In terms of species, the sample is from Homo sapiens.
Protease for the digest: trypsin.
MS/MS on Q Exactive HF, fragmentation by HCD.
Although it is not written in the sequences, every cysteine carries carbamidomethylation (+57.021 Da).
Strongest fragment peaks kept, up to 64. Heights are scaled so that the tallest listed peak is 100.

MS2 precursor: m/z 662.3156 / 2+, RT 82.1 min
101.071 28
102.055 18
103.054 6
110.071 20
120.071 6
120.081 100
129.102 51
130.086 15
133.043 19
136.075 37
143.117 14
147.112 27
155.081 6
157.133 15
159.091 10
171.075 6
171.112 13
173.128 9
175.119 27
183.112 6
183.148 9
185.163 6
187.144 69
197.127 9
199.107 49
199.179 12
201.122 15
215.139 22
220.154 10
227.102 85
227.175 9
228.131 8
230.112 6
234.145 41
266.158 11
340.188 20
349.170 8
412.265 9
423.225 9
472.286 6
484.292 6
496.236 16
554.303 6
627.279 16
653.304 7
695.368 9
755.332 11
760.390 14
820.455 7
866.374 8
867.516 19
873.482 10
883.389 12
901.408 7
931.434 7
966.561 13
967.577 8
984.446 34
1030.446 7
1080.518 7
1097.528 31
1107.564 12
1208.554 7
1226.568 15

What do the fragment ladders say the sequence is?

The precursor ion (m/z 662.3156, charge 2+) has a neutral mass of 1322.617 Da.

From the C-terminus, the y series, with water plus one proton (19.018) as its origin:
y1 147.112: +128.094 = K
y2 234.145: +87.033 = S
y3 349.170: +115.025 = D
y4 496.236: +147.066 = F
y5 627.279: +131.043 = M
y6 755.332: +128.053 = Q
y7 883.389: +128.057 = Q
y8 984.446: +101.057 = T
y9 1097.528: +113.082 = L/I
y10 1226.568: +129.040 = E
MH+ - last y ion: 97.06 = P

Take a proton (1.007) as the start and read the b series from the N-terminus:
b2 227.102: +226.095 = a gap that could be E + P
b3 340.188: +113.086 = L/I

Record: peptide PELTQQMFDSK, matched; mass 1322.618 Da, calculated. Note that the steps do not separate L from I.

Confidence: 99%
Matched peaks: Imm-Q = 101.071, Imm-E = 102.055, Imm-F = 120.081, y1-H2O = 129.102, y1-NH3 = 130.086, y1 = 147.112, int. LT-CO = 187.144, int. LT-H2O = 197.127, a2 = 199.107, int. LT = 215.139, b2 = 227.102, int. TQ = 230.112, y2 = 234.145, b3 = 340.188, y3 = 349.170, b4-H2O = 423.225, y4 = 496.236, y5 = 627.279, precursor-H2O²⁺ = 653.304, y6 = 755.332, y7-NH3 = 866.374, y7 = 883.389, y8 = 984.446, y9 = 1097.528, y10-H2O = 1208.554, y10 = 1226.568